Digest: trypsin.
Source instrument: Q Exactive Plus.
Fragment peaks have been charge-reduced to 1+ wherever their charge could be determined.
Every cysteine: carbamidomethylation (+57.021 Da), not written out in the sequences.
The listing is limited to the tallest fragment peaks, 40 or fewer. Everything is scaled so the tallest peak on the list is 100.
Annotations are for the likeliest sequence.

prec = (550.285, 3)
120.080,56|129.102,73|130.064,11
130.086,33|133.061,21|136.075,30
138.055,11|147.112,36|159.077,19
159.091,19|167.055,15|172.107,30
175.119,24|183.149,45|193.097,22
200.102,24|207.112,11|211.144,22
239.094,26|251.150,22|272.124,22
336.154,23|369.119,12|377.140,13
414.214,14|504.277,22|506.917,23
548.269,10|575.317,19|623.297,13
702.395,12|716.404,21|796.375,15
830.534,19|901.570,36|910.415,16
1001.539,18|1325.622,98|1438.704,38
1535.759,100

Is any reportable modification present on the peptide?
Modifications to report: none.

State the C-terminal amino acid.
Lysine, i.e. K.

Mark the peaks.
147.112	y1 +K
796.375	y6
910.415	y7 +N
548.269	y9^2 +GK
1325.622	y11 +TE
1438.704	y12 +L
1535.759	y13 +P
211.144	b2 +IP
129.102	y1-H2O
130.086	y1-NH3
183.149	a2
136.075	imm. Y

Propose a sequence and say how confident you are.
IPLTEGKNDYELEK
Est. probability: 99%

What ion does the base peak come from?
Ion: y13. m/z: 1535.759. Corresponds to the last 13 residues (PLTEGKNDYELEK), charge 1+.

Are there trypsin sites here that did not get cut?
1, on the C-terminal side of K7.

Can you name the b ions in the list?
b2.

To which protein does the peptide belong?
Uncharacterized protein (SAMN05444388_102362, A0A1M5J2P9), residues 130 to 143.